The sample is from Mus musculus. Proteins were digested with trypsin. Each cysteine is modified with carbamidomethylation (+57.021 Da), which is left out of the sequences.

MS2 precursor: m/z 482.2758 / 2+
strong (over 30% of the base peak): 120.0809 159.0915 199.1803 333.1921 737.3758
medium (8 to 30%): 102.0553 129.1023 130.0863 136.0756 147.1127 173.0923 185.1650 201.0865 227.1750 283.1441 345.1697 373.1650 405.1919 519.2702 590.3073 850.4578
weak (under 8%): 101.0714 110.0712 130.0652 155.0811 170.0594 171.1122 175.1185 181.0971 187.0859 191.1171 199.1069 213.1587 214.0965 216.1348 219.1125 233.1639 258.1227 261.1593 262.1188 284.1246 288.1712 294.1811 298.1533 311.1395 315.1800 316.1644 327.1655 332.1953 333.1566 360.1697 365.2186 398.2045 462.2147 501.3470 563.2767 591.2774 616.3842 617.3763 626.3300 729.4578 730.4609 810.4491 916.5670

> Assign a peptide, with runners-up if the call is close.
IIFAWWK
Confidence in the match: almost certain

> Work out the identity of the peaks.
147.1127	y1+
333.1921	y2+
519.2702	y3+
590.3073	y4+
737.3758	y5+
850.4578	y6+
227.1750	b2+
129.1023	y1-H2O+
130.0863	y1-NH3+
315.1800	y2-H2O+
316.1644	y2-NH3+
199.1803	a2+
191.1171	int(FA-CO)
219.1125	int(FA)
233.1639	int(IF-CO)
258.1227	int(AW)
261.1593	int(IF)
332.1953	int(IFA)
345.1697	int(WW-CO)
373.1650	int(WW)
405.1919	int(FAW)
120.0809	imm. F
159.0915	imm. W